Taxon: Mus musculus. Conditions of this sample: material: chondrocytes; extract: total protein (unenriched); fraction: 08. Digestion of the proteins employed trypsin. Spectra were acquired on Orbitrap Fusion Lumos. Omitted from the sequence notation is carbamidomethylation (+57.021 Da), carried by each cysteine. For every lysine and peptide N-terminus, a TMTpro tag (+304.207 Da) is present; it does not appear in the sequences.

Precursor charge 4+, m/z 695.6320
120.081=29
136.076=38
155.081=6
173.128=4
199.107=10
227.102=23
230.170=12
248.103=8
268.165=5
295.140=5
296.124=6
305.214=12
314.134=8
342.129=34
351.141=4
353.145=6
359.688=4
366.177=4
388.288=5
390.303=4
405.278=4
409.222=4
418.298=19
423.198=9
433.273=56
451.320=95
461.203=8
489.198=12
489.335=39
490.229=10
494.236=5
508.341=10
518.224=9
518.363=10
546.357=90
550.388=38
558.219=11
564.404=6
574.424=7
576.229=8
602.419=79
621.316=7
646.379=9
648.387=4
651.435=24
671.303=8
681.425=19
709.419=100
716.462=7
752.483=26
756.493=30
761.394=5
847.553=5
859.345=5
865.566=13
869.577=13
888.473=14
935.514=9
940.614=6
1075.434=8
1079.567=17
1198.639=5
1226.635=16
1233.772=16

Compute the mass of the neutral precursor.
In daltons, 2778.499, from (m/z − 1.00728) × 4.

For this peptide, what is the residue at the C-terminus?
It is lysine (K).

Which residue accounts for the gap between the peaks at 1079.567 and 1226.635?
Measured gap 147.068 versus residue mass 147.068: a match to phenylalanine (F).

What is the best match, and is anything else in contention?
QLYPESGFPEDFSILTTVK
Estimated probability: 99%

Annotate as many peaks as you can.
b_3+ (709.419); y_1+ (451.320); b_2+ (546.357); b_1+ (433.273); y_2+ (550.388); imm. Y (136.076); int PED (342.129); imm. F (120.081); y_4+ (752.483); y_3+ (651.435); int PE (227.102); a_3+ (681.425); b_7+ (1079.567); b_8+ (1226.635); y_5+ (865.566); intact tag (305.214); int FPED (489.198); a_2+ (518.363); int PE-CO (199.107); int PESGF (518.224); b_5+ (935.514); int PEDFS (576.229); int PES (314.134); int PES-H2O (296.124); a_8+ (1198.639); y_5-H2O+ (847.553); a_1+ (405.278)

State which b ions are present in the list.
b1, b2, b3, b5, b7 and b8.

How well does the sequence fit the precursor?
With a calculated m/z of 695.6317, the error comes to +0.4 ppm.

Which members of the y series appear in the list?
y1, y2, y3, y4 and y5.